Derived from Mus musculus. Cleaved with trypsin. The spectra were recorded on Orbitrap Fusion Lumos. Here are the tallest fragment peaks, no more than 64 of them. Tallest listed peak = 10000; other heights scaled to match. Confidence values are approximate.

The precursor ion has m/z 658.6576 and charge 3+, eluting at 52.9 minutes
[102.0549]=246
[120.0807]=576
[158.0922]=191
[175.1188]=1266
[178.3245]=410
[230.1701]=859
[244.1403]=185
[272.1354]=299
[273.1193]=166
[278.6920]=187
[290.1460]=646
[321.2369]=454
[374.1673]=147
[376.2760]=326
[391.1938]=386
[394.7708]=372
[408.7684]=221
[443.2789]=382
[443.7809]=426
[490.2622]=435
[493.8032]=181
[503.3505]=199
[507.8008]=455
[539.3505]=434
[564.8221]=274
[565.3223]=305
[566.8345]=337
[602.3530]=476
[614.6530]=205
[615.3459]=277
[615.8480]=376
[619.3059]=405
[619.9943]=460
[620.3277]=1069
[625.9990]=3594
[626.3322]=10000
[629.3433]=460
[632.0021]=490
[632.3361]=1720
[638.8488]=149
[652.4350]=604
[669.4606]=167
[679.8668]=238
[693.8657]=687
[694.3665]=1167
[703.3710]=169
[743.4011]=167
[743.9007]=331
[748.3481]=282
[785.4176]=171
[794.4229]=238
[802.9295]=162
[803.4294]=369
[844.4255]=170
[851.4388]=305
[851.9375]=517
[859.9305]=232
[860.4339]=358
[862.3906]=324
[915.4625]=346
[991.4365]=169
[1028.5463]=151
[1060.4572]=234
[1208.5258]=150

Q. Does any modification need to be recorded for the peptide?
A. Yes, it is modified: a TMT 6/10/11-plex tag on the N-terminus and phosphorylation on S6.

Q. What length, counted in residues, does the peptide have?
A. Peptide length = 14 residues.

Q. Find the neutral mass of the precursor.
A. Taking the proton mass 1.00728 off the m/z and then multiplying by 3 gives 1972.951 Da.

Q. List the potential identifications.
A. [+229.1629]-RIGIFS[+79.9663]ENEEVTDR - 0.99

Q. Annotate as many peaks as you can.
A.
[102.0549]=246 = imm E
[120.0807]=576 = imm F
[158.0922]=191 = y1-NH3
[175.1188]=1266 = y1
[178.3245]=410 = none
[230.1701]=859 = cleaved tag
[244.1403]=185 = none
[272.1354]=299 = y2-H2O
[273.1193]=166 = y2-NH3
[278.6920]=187 = b3^2
[290.1460]=646 = y2
[321.2369]=454 = none
[374.1673]=147 = y3-NH3
[376.2760]=326 = none
[391.1938]=386 = y3
[394.7708]=372 = none
[408.7684]=221 = b5^2
[443.2789]=382 = b6-H3PO4^2
[443.7809]=426 = b6-H3PO4^2 M+1
[490.2622]=435 = y4
[493.8032]=181 = none
[503.3505]=199 = none
[507.8008]=455 = b7-H3PO4^2
[539.3505]=434 = b3-NH3
[564.8221]=274 = b8-H3PO4^2
[565.3223]=305 = b8-H3PO4^2 M+1
[566.8345]=337 = none
[602.3530]=476 = none
[614.6530]=205 = none
[615.3459]=277 = none
[615.8480]=376 = none
[619.3059]=405 = y5
[619.9943]=460 = none
[620.3277]=1069 = none
[625.9990]=3594 = precursor-H3PO4^3
[626.3322]=10000 = none
[629.3433]=460 = b9-H3PO4^2
[632.0021]=490 = none
[632.3361]=1720 = none
[638.8488]=149 = none
[652.4350]=604 = b4-NH3
[669.4606]=167 = b4
[679.8668]=238 = none
[693.8657]=687 = b10-H3PO4^2
[694.3665]=1167 = none
[703.3710]=169 = none
[743.4011]=167 = b11-H3PO4^2
[743.9007]=331 = none
[748.3481]=282 = y6
[785.4176]=171 = none
[794.4229]=238 = none
[802.9295]=162 = none
[803.4294]=369 = none
[844.4255]=170 = none
[851.4388]=305 = b13-H3PO4^2
[851.9375]=517 = b13-H3PO4^2 M+1
[859.9305]=232 = none
[860.4339]=358 = none
[862.3906]=324 = y7
[915.4625]=346 = none
[991.4365]=169 = y8
[1028.5463]=151 = none
[1060.4572]=234 = y9-H3PO4
[1208.5258]=150 = none

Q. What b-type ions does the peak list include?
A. b3, b4 and b5.

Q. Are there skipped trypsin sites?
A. 1 in total, after R1.